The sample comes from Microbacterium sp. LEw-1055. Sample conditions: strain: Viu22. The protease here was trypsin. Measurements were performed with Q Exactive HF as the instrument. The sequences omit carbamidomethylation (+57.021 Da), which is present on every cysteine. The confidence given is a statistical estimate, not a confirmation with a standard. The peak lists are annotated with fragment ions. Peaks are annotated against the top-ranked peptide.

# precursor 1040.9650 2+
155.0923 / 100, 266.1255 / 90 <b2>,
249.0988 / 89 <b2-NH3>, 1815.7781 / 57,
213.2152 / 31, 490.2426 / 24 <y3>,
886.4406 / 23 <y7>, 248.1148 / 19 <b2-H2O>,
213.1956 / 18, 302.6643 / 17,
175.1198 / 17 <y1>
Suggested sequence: HQPTDESEAAEPLADWER [60%]; alternatively another sequence or form [40%]